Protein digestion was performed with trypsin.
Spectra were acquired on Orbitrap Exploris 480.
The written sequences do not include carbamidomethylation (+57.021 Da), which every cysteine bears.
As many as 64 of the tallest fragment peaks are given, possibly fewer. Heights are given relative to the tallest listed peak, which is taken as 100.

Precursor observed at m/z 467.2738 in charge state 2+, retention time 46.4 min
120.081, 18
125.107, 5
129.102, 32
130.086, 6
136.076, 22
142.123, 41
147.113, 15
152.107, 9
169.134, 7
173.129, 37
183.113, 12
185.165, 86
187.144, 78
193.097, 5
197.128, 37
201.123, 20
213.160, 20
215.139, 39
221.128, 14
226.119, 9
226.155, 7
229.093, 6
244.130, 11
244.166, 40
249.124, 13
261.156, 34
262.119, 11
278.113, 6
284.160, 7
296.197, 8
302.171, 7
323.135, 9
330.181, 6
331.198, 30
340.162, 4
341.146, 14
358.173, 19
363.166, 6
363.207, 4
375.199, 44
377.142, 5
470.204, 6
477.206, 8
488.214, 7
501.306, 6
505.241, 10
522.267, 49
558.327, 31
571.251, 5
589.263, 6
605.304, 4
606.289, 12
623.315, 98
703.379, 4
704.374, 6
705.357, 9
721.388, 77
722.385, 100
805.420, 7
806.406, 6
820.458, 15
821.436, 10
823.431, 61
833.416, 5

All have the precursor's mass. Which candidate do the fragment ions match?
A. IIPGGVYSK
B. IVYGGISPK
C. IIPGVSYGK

B, which is IVYGGISPK.

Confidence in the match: 0.99
Annotated peaks: 147.113 = y1; 244.166 = y2; 331.198 = y3; 501.306 = y5; 558.327 = y6; 721.388 = y7; 820.458 = y8; 213.160 = b2; 129.102 = y1-H2O; 130.086 = y1-NH3; 226.155 = y2-H2O; 703.379 = y7-H2O; 185.165 = a2; 278.113 = int. YGG; 136.076 = Y immonium